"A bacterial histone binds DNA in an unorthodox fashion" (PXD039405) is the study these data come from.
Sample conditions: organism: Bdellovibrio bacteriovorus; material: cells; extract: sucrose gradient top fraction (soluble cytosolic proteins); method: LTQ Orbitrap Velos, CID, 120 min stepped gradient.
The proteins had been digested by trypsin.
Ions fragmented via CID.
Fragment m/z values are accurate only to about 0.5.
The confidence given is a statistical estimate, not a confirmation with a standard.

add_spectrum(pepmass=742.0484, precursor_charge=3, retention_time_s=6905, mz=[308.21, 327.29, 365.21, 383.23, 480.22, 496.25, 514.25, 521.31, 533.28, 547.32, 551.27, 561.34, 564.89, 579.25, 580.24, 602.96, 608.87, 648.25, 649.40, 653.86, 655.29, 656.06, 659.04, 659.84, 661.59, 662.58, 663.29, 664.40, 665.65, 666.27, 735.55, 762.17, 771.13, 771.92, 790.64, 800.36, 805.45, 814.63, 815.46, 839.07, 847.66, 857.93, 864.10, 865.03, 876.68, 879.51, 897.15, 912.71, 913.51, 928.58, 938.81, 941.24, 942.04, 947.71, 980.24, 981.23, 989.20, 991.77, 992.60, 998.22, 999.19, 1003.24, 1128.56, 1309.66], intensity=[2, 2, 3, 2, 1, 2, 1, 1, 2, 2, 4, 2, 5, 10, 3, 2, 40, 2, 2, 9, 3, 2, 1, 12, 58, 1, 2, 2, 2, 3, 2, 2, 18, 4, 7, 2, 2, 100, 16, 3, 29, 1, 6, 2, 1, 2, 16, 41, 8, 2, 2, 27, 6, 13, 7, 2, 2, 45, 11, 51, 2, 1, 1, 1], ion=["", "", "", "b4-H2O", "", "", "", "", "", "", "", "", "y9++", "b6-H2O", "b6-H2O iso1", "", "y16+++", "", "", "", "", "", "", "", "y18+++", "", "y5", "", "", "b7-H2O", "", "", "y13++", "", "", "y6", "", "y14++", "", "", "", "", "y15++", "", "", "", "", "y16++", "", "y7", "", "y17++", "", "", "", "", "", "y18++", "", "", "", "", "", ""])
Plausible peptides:
* EITGPVSAEVISLQHEEMVR, 99%
Modifications: none | Calculated monoisotopic mass: 2223.1205 Da | Mass error: +1.3 ppm | Explained intensity: 59% | Cleavages seen: 10 of 19 | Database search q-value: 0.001 | Taxon: Bdellovibrio bacteriovorus | Measured neutral mass: 2223.123 Da